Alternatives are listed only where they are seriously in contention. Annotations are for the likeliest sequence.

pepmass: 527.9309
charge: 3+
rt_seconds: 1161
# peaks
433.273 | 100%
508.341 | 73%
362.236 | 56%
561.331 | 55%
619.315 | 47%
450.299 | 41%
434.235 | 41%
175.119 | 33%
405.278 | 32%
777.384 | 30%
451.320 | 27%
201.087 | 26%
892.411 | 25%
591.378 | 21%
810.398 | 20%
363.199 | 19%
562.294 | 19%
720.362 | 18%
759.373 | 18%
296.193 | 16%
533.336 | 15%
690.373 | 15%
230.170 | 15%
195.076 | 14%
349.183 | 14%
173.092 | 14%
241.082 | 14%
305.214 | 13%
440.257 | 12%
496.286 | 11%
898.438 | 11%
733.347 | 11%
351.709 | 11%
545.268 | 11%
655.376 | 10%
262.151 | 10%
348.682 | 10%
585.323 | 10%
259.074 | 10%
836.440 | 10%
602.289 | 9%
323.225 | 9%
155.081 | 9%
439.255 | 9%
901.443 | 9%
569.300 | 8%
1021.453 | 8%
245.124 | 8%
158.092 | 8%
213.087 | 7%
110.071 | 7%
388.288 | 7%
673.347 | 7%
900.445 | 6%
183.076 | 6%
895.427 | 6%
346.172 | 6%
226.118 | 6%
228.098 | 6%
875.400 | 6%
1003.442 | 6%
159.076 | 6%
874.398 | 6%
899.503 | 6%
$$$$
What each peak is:
internal AT-H2O	155.081
y1-NH3	158.092
internal GT	159.076
internal AT	173.092
y1	175.119
y2-NH3	245.124
y2	262.151
cleaved tag	305.214
y3-NH3	346.172
b1	362.236
y3	363.199
a2	405.278
b2	433.273
y4	434.235
a3	533.336
y5-NH3	545.268
b3	561.331
y5	562.294
y6-NH3	602.289
y6	619.315
b4-NH3	673.347
b4	690.373
y7	720.362
y8-H2O	759.373
y8	777.384
y9-H2O	874.398
y9-H2O 13C	875.400
y9	892.411
y10-H2O	1003.442
y10	1021.453
Candidates:
1. [+304.2071]-GAQEN[+0.9840]GTGQATSR (0.99)
Mods: a TMTpro tag on the N-terminus and deamidation on N5 | Explained intensity: 58% | Bonds covered: 12 of 12 | Organism: Mus musculus | Neutral mass: 1580.771 Da | Residues whose order the peaks leave open: none

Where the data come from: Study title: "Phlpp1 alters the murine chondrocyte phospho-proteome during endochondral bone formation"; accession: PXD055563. The sample was obtained from Mus musculus. Proteins were subjected to digestion with trypsin. Note that the instrument was Orbitrap Fusion Lumos.